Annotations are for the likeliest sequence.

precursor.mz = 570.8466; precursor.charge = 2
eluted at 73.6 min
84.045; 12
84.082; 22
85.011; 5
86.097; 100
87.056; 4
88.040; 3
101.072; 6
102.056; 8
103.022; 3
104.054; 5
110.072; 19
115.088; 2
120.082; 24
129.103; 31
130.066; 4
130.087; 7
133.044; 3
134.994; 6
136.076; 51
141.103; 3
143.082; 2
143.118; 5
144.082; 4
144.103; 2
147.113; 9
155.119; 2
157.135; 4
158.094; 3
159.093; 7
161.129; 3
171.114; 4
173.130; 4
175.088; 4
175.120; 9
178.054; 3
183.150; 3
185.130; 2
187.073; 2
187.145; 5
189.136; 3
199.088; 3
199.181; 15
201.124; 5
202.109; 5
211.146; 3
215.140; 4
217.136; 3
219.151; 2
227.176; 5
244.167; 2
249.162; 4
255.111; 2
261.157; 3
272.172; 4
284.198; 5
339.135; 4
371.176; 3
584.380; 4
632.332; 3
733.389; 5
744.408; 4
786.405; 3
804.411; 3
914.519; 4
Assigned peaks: L/I immonium at 86.097 | y(1)-18 at 129.103 | K-17 immonium at 84.082 | a(2) at 199.181 | y(1) at 147.113 | y(1)-17 at 130.087 | b(2) at 227.176 | b(3) at 284.198 | y(8) at 914.519 | y(5) at 584.380 | y(6) at 744.408 | N immonium at 87.056 | y(2) at 261.157 | C(cam) immonium at 133.044 | int. IC[Carbamidomethyl]P at 371.176
Plausible peptides: {"LLGIC[Carbamidomethyl]PLLNK": "50%", "LLGLC[Carbamidomethyl]PLINK": "50%"}
The sequence fits with Ile and with Leu.

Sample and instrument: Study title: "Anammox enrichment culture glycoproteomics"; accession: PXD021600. Organisms in this study: Candidatus Kuenenia stuttgartensis and Candidatus Brocadia sapporoensis. enzyme=trypsin. Mass spectrometer Q Exactive, fragmentation HCD.